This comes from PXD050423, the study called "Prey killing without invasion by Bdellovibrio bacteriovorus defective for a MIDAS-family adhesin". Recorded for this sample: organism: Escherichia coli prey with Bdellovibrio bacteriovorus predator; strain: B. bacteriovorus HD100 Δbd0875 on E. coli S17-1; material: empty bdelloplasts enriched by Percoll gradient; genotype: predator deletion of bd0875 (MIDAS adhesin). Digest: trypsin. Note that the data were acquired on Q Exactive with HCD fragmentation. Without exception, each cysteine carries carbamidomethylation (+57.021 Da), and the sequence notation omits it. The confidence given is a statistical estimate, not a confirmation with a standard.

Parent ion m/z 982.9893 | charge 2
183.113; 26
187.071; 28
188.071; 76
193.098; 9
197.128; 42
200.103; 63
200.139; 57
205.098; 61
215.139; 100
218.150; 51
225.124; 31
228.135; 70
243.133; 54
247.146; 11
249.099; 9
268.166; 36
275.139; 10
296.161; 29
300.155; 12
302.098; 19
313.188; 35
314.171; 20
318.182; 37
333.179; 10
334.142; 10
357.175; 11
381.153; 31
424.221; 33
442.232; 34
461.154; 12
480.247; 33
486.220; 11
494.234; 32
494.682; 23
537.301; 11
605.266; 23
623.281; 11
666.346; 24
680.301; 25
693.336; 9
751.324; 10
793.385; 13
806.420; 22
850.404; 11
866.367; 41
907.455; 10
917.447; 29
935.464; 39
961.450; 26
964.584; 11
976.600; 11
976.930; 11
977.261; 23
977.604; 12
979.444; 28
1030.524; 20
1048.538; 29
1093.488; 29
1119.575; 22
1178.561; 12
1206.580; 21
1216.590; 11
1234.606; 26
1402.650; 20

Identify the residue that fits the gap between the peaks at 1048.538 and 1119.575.
The spacing of 71.037 matches alanine (A), whose residue mass is 71.037.

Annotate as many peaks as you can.
205.098 [y1], 318.182 [y2], 917.447 [y8], 1030.524 [y9], 243.133 [b2], 314.171 [b3], 442.232 [b4], 935.464 [b8], 1048.538 [b9], 1119.575 [b10], 1234.606 [b11], 225.124 [b2-H2O], 296.161 [b3-H2O], 424.221 [b4-H2O], 537.301 [b5-H2O], 1216.590 [b11-H2O], 1402.650 [b13-H2O], 215.139 [a2], 300.155 [internal IAD], 302.098 [internal DGE], 313.188 [internal LAQ], 357.175 [internal QID], 381.153 [internal DQH], 494.234 [internal IDQH]

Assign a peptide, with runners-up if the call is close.
ELAQIDQHIADGELNLW
Conf.: 99%